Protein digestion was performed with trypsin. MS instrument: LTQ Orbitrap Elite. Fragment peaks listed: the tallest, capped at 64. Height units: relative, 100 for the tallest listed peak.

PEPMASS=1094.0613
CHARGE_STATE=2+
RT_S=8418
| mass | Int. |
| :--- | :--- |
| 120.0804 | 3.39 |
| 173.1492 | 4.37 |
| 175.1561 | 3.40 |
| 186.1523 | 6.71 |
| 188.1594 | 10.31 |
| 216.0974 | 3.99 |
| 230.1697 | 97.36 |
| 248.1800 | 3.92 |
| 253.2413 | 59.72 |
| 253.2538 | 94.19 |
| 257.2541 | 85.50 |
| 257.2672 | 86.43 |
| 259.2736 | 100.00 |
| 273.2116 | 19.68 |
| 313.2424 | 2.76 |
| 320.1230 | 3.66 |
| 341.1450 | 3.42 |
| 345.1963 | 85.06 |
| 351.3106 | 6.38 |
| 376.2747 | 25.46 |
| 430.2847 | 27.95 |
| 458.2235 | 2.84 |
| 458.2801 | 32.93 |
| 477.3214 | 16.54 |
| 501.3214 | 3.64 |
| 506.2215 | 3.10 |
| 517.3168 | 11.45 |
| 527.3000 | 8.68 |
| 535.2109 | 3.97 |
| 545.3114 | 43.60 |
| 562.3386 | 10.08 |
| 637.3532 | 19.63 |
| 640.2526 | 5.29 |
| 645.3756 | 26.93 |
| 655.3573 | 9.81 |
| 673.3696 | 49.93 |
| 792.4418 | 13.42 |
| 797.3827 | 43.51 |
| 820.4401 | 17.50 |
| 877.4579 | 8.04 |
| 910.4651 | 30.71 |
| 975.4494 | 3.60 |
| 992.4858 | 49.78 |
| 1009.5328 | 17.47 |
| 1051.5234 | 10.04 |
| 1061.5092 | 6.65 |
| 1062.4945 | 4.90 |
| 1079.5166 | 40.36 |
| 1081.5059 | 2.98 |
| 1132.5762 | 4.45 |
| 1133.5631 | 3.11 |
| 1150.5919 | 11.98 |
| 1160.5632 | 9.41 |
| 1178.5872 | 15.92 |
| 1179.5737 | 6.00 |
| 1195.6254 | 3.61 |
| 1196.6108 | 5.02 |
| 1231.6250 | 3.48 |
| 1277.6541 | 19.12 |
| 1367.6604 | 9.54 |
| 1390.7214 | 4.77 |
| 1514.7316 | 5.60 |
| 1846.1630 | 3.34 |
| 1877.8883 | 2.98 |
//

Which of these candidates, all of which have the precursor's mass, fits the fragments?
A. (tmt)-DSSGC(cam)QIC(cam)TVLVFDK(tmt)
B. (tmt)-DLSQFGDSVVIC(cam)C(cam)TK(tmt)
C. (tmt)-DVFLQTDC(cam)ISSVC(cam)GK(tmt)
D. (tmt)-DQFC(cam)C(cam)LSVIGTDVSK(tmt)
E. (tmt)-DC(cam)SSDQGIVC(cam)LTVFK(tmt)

Answer: B

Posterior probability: 99%
Assignments: cleaved tag = 230.17; b1 = 345.20; b4 = 673.37; b7 = 992.49; b3 = 545.31; y4 = 797.38; b8 = 1079.52; b2 = 458.28; y5 = 910.47; a2 = 430.28; a4 = 645.38; y1 = 376.27; y3 = 637.35; b10 = 1277.65; b5 = 820.44; y6 = 1009.53; y2 = 477.32; b9 = 1178.59; a5 = 792.44; a9 = 1150.59; a3 = 517.32; a8 = 1051.52; b4-H2O = 655.36; b3-H2O = 527.30; b6 = 877.46; b8-H2O = 1061.51; b8-NH3 = 1062.49; int(SQ) = 216.10; int(FGD) = 320.12; y8 = 1195.63; Imm-F = 120.08